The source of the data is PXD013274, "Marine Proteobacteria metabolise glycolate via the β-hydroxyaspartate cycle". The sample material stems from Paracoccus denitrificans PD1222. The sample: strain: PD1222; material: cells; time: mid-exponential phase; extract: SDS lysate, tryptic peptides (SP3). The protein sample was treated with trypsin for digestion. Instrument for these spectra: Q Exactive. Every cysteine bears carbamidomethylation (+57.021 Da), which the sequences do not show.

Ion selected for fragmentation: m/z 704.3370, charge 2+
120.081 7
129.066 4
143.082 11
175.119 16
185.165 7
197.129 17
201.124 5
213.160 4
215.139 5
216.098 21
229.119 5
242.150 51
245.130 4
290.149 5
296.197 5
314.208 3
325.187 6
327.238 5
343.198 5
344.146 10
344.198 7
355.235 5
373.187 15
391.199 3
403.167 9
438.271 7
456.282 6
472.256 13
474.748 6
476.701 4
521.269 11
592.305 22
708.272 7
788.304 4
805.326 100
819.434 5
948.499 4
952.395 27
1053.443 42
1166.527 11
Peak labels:
175.119 y1
290.149 y2
708.272 y6
805.326 y7
403.167 y7(2+)
952.395 y8
476.701 y8(2+)
1053.443 y9
1166.527 y10
143.082 b2
242.150 b3
355.235 b4
456.282 b5
788.304 y7-NH3
438.271 b5-H2O
327.238 a4
185.165 int(VI-CO)
197.129 int(IT-H2O)
213.160 int(VI)
215.139 int(IT)
245.130 int(FP)
296.197 int(VIT-H2O)
314.208 int(VIT)
120.081 imm. F
Matches:
1. AAVITFPGSNCDR: 0.99
PTMs: only the fixed ones
Elemental formula: C59H94N18O20S
Calculated mass: 1406.6612 Da
Intensity explained: 72%
From protein: Phosphoribosylformylglycinamidine synthase subunit PurQ (purQ, A1B6A2)
Residues: 3-15
Taxon: Paracoccus denitrificans
Neutral mass: 1406.659 Da